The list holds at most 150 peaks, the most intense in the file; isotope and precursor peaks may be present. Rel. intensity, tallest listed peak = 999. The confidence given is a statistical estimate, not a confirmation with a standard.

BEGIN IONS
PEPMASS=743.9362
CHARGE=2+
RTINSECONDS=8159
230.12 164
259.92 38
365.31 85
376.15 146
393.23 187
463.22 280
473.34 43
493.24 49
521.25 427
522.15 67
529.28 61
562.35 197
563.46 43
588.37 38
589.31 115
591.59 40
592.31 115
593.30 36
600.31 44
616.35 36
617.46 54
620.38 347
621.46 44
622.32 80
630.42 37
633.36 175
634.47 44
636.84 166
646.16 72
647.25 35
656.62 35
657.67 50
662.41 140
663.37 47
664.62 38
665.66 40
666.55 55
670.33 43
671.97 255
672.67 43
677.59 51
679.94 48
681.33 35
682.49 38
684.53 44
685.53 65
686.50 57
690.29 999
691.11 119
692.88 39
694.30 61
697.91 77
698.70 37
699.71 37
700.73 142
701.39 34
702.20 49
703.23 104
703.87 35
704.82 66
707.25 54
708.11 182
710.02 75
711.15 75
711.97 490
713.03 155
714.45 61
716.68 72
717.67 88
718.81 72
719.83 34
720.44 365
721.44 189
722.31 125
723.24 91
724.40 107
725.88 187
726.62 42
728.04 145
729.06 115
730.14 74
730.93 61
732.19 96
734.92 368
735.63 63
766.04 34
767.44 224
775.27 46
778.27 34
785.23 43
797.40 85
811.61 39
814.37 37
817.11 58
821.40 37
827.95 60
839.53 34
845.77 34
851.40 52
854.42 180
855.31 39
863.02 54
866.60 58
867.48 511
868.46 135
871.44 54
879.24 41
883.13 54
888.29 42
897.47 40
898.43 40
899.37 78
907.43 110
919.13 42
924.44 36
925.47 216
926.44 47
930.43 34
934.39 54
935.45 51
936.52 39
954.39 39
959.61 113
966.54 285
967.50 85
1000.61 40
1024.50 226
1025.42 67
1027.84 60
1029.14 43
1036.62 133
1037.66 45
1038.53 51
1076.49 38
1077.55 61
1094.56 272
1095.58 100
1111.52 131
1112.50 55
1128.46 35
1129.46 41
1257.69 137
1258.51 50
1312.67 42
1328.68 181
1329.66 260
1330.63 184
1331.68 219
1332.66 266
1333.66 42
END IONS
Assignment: [TMT6plex]-YQVFSAVSK[TMT6plex] (secure, 99%)
Formula: C64[13C]8H113N13[15N]2O18; Calculated monoisotopic mass: 1485.8597 Da; Precursor error: -1.3 ppm; Cleavages seen: 8 of 8; Protein: N-myc-interactor (Nmi, O35309); Species: Mus musculus; Precursor neutral mass: 1485.858 Da
Matched peaks: y6 at 867.48 | b2 at 521.25 | precursor-H2O^2+ at 734.92 | y5 at 720.44 | b3 at 620.38 | y7 at 966.54 | y2 at 463.22 | y8 or b8-NH3 at 1094.56 | b7 at 1024.50 | b4 at 767.44 | b6 at 925.47 | y3 at 562.35 | y5 iso1 at 721.44 | b1 at 393.23 | b5 at 854.42 | y4 at 633.36 | y1 at 376.15 | y6 iso1 at 868.46 | b8 at 1111.52 | a3 at 592.31 | b6-H2O at 907.43 | y7 iso1 at 967.50 | a1 at 365.31 | b7 iso1 at 1025.42 | b2 iso1 at 522.15 | y8-NH3 at 1077.55 | b8 iso1 at 1112.50 | a2 at 493.24 | b6 iso1 at 926.44 | b3 iso1 at 621.46 | y4 iso1 at 634.47 | y3 iso1 at 563.46 | b5 iso1 at 855.31 | y4-NH3 at 616.35

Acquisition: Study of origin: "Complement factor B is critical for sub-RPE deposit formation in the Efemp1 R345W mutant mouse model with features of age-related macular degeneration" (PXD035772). Taxonomy: Mus musculus. Protease for the digest: trypsin. Which instrument and fragmentation? Orbitrap Fusion Lumos and CID. Fragment masses are of low resolution, good to about 0.5 m/z.